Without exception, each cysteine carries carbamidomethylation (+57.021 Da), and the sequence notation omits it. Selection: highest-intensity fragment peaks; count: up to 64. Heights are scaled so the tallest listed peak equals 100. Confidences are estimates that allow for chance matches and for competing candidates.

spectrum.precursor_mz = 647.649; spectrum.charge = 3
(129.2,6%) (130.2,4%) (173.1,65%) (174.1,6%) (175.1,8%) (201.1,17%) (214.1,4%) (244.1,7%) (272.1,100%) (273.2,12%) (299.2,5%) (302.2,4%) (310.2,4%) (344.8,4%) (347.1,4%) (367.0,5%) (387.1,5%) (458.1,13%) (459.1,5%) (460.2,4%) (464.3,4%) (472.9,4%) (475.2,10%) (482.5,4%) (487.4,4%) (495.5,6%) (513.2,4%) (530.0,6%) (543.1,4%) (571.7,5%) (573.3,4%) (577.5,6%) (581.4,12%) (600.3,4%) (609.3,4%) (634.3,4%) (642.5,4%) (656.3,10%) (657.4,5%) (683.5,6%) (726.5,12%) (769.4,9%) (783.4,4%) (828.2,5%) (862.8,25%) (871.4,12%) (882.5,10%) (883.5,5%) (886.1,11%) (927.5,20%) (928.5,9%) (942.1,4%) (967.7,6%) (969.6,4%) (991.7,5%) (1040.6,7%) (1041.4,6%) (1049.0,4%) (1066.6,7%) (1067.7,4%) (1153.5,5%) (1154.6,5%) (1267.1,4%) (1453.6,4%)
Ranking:
- TVQDCAILLGSMAGHDPR, near certain
Theoretical neutral mass: 1939.9244 Da
Matched intensity: 51%
Cleavages seen: 8 of 17
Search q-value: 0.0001
From protein: Glutamyl-tRNA(Gln) amidotransferase subunit A (gatA, A9W748)
Protein positions: 223-240
Protein's organism: Methylorubrum extorquens
Marked peaks:
y1: 175.1
y2: 272.1
y5: 581.4
y7: 783.4
y9: 927.5
y9^2: 464.3
y10: 1040.6
y11: 1153.5
y11^2: 577.5
y16^2: 871.4
b2: 201.1
y16-NH3^2: 862.8
a2: 173.1
y9 iso1: 928.5

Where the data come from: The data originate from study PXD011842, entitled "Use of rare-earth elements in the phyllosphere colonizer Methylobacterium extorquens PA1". The sample was obtained from Methylorubrum extorquens PA1. Recorded for this sample: strain: PA1; material: bacterial cells. The protein sample was treated with trypsin for digestion. Acquisition details: instrument Orbitrap Fusion, fragmentation HCD. Fragment masses are of low resolution, good to about 0.5 m/z.